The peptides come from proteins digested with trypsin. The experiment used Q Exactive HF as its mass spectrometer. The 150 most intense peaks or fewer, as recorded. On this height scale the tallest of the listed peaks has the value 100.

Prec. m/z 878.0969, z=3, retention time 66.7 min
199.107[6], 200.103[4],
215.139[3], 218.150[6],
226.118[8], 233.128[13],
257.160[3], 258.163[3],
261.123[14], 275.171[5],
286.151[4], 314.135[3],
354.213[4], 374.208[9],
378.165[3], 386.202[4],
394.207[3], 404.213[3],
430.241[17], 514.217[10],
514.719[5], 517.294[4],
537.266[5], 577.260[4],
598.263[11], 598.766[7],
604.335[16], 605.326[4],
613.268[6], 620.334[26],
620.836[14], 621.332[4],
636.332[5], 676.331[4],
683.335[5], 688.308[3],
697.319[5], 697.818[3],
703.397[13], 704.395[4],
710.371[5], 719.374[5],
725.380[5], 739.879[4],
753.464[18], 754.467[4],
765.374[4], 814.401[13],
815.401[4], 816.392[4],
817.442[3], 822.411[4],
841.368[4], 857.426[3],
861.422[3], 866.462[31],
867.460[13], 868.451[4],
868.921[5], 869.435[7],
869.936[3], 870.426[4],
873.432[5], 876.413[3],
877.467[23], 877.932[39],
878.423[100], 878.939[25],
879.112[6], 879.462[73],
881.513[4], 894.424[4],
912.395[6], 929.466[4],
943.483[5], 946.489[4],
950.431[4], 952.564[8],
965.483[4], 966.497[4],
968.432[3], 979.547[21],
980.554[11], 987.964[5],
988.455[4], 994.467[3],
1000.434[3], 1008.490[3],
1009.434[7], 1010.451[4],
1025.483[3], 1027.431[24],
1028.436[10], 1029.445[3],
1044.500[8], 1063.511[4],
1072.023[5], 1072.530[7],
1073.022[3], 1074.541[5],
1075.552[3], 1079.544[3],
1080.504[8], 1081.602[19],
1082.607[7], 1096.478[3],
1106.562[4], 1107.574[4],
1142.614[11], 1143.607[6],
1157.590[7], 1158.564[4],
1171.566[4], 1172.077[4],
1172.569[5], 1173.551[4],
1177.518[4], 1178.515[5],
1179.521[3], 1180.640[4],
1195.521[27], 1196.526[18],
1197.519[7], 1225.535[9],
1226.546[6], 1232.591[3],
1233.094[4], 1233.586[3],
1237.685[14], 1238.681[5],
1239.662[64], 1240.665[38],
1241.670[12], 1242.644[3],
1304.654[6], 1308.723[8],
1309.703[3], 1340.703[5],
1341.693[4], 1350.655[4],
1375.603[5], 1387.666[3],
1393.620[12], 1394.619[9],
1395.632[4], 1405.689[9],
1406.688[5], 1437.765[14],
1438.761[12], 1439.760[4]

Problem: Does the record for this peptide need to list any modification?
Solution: None.

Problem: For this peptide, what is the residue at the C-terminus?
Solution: Lysine, i.e. K.

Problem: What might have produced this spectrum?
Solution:
* PAPQKQDEDADPTPYLYVSLEQK - 99%

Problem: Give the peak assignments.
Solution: y2 = 275.171; y3 = 404.213; y4 = 517.294; y5 = 604.335; y6 = 703.397; y7 = 866.462; y8 = 979.547; y9 = 1142.614; y10 = 1239.662; y10(2+) = 620.334; y11 = 1340.703; y12 = 1437.765; y12(2+) = 719.374; y21(2+) = 1232.591; b4 = 394.207; b7 = 765.374; b8 = 894.424; b10 = 1080.504; b11 = 1195.521; b11(2+) = 598.263; b13 = 1393.620; b13(2+) = 697.319; y2-H2O = 257.160; y3-H2O = 386.202; y12-H2O(2+) = 710.371; y15-NH3(2+) = 861.422; b8-H2O = 876.413; b11-H2O = 1177.518; b11-NH3 = 1178.515; b13-H2O = 1375.603; b13-H2O(2+) = 688.308; PT internal = 199.107; PQ internal = 226.118; PY-CO internal = 233.128; PY internal = 261.123; DPT internal = 314.135; PQK internal = 354.213; PYL internal = 374.208; PYLY internal = 537.266; b11(2+)+i = 598.766; y10(2+)+i = 620.836; y10(2+)+2i = 621.332; b13(2+)+i = 697.818; y6+i = 704.395; y7+i = 867.460; y8+i = 980.554; b11-NH3+i = 1179.521; b11+i = 1196.526; b11+2i = 1197.519; y21(2+)+i = 1233.094; y21(2+)+2i = 1233.586; y10+i = 1240.665; y10+2i = 1241.670; b13+i = 1394.619; b13+2i = 1395.632; y12+i = 1438.761; y12+2i = 1439.760

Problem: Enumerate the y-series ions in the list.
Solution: y2, y3, y4, y5, y6, y7, y8, y9, y10, y11, y12 and y21.